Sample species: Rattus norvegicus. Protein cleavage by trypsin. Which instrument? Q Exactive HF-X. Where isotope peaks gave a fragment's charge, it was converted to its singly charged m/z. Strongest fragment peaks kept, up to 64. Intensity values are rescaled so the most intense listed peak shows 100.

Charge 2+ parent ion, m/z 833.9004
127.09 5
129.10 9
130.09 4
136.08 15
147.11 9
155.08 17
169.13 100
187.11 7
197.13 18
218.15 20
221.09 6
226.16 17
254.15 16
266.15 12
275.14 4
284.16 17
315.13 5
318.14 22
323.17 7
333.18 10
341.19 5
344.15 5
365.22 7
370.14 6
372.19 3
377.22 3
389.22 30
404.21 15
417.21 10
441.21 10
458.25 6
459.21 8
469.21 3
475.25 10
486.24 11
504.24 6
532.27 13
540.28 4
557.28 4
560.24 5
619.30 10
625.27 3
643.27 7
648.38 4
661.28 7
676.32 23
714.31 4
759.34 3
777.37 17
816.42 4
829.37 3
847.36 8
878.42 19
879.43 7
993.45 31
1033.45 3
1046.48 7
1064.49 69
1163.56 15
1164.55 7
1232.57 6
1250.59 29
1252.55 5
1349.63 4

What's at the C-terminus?
The residue is lysine (K).

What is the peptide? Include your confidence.
YGPVSVADTTGSGAADAK, probability 99%

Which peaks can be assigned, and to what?
y1 147.11 | y2 218.15 | y3 333.18 | y4 404.21 | y5 475.25 | y6 532.27 | y7 619.30 | y8 676.32 | y9 777.37 | y10 878.42 | y11 993.45 | y12 1064.49 | y13 1163.56 | y14 1250.59 | b2 221.09 | b3 318.14 | b4 417.21 | b5 504.24 | y1-H2O 129.10 | y1-NH3 130.09 | y12-H2O 1046.48 | y14-H2O 1232.57 | b5-H2O 486.24 | a4 389.22 | int GP-CO 127.09 | int GP 155.08 | int PV-CO 169.13 | int VS 187.11 | int PV 197.13 | int GPV 254.15 | int PVS-H2O 266.15 | int PVS 284.16 | int GAAD 315.13 | Imm-Y 136.08

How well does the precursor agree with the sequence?
The calculated m/z equals 833.8996; accordingly, the error equals +1.0 ppm.